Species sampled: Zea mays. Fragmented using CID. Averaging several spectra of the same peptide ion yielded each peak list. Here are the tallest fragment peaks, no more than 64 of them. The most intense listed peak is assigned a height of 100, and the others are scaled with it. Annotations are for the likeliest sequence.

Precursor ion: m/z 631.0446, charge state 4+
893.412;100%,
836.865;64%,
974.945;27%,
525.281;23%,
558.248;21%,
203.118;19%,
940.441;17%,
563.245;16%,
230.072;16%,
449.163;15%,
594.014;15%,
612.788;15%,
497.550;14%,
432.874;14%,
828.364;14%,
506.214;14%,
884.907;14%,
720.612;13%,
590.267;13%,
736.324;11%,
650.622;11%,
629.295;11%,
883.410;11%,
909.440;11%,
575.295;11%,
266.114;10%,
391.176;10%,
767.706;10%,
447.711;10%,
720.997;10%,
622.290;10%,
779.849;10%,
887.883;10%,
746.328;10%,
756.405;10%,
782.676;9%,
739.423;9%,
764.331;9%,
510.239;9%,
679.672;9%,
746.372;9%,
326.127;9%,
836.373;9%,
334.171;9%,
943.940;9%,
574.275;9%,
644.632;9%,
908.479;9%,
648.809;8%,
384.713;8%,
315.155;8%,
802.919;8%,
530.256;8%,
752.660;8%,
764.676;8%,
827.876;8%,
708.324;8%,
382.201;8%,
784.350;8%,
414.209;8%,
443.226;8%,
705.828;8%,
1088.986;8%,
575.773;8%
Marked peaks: 525.281 y5, 384.713 y7(2+) +KD, 883.410 y8 +D, 940.441 y9 +G, 612.788 y11(2+) +FH, 705.828 y13(2+) +DA, 836.865 y15(2+) +N(+0.98)F, 558.248 y15(3+), 893.412 y16(2+) +L, 974.945 y17(2+) +Y, 1088.986 y19(2+) +N(+0.98)I, 764.331 y20(3+) +N, 736.324 b6, 622.290 y6-H2O, 530.256 y10-H2O(2+), 827.876 y15-H2O(2+), 828.364 y15-NH3(2+), 884.907 y16-NH3(2+), 203.118 a2, 708.324 a6, 230.072 int NN(+0.98), 449.163 int N(+0.98)FDA, 506.214 int NN(+0.98)IY, 764.676 y20(3+) iso1
Best candidate: MVNN(+0.98)IYLN(+0.98)FDAFHGDKDHGGVR
Probability: 0.65
Other possibilities: MVN(+0.98)NIYLN(+0.98)FDAFHGDKDHGGVR (confidence 0.30)
Same sequence; the site is what is uncertain.